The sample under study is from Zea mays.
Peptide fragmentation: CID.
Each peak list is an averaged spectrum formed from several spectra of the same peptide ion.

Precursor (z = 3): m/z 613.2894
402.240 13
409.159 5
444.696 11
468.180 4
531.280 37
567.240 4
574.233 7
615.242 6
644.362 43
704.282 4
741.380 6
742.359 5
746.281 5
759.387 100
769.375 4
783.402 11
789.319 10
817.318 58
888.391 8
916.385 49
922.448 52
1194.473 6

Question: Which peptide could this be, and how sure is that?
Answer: AMFHSENVYDIENIR
Estimated confidence: high, 99%

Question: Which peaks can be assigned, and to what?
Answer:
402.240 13 y3
409.159 5 b7 2+
444.696 11 ?
468.180 4 internal HSEN
531.280 37 y4
567.240 4 ?
574.233 7 b5
615.242 6 ?
644.362 43 y5
704.282 4 ?
741.380 6 y6-H2O
742.359 5 y6-NH3
746.281 5 ?
759.387 100 y6
769.375 4 ?
783.402 11 ?
789.319 10 a7
817.318 58 b7
888.391 8 a8
916.385 49 b8
922.448 52 y7
1194.473 6 b10

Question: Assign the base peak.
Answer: The ion observed at m/z 759.387 is y6. It represents the last 6 residues (DIENIR), charge 1+.